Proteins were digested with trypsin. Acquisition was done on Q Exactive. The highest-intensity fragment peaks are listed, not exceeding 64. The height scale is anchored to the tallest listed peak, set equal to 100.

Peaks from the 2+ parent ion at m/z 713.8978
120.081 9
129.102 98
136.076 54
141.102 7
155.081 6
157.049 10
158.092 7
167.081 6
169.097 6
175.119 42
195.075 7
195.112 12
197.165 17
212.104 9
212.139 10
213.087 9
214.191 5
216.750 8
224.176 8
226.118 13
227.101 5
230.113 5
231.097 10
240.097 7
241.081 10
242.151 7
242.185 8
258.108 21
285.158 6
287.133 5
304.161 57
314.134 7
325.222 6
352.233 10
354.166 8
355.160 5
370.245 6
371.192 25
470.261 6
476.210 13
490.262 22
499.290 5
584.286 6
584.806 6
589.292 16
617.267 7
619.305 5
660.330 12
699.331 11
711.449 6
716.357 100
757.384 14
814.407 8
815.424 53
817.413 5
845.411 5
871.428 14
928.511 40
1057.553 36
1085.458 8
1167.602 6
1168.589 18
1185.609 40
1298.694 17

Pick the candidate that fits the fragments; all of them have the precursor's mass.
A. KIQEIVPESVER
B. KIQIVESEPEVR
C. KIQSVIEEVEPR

The answer is A.

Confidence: 0.99
Peak assignments: 158.092 [y1-NH3]; 175.119 [y1]; 214.191 [a2]; 224.176 [b2-H2O]; 227.101 [internal PE]; 230.113 [internal QE-CO]; 240.097 [internal QE-H2O]; 242.151 [internal IQ]; 242.185 [b2]; 258.108 [internal QE]; 287.133 [y2-NH3]; 304.161 [y2]; 314.134 [internal PES]; 352.233 [b3-H2O]; 370.245 [b3]; 371.192 [internal IQE]; 470.261 [internal QEIV]; 490.262 [y4]; 499.290 [b4]; 619.305 [y5]; 699.331 [y6-NH3]; 716.357 [y6]; 815.424 [y7]; 928.511 [y8]; 1057.553 [y9]; 1167.602 [y10-H2O]; 1168.589 [y10-NH3]; 1185.609 [y10]; 1298.694 [y11]